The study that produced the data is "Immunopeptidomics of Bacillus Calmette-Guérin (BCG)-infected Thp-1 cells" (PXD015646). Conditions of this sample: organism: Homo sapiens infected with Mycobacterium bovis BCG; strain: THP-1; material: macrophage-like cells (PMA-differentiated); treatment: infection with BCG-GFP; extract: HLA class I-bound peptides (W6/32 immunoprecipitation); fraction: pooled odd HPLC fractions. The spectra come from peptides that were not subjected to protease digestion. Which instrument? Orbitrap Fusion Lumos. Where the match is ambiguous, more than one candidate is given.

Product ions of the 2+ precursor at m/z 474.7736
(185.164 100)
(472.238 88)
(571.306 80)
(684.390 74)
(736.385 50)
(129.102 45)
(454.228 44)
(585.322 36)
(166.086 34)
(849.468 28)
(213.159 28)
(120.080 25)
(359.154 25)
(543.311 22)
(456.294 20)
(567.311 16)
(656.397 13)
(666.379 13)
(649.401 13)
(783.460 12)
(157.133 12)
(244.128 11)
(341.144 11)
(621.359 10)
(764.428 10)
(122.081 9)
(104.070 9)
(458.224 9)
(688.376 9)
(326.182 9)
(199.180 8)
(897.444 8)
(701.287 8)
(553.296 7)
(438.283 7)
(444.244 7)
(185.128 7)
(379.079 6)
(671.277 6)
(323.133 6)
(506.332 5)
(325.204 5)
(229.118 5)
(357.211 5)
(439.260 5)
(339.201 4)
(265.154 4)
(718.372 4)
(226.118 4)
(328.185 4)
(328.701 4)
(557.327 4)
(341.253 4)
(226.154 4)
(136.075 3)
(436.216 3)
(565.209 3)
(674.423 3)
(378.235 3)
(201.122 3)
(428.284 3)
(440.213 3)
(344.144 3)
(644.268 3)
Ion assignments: y1+ at 166.086 | y2+ at 265.154 | y3+ at 378.235 | y4+ at 506.332 | y5+ at 621.359 | y6+ at 736.385 | y7+ at 849.468 | b2+ at 213.159 | b3+ at 328.185 | b5+ at 571.306 | b6+ at 684.390 | b7+ at 783.460 | y6-H2O+ at 718.372 | b5-H2O+ at 553.296 | b6-H2O+ at 666.379 | a2+ at 185.164 | a5+ at 543.311 | a6+ at 656.397 | int LD-CO at 201.122 | int LD at 229.118 | int DK at 244.128 | int KLV at 341.253 | int LDD at 344.144 | int DKL at 357.211 | int DDK at 359.154 | int LDDK at 472.238 | immonium F at 120.080
Likeliest peptide: VLDDKLVF
Probability correct: 0.99
PTMs: none; Elemental formula: C45H73N9O13; Theoretical neutral mass: 947.5328 Da; Precursor error: -0.1 ppm; Backbone bonds with an ion: 7 of 7; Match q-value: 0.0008; Source protein: Anoctamin-6 (ANO6, Q4KMQ2); Protein positions: 116-123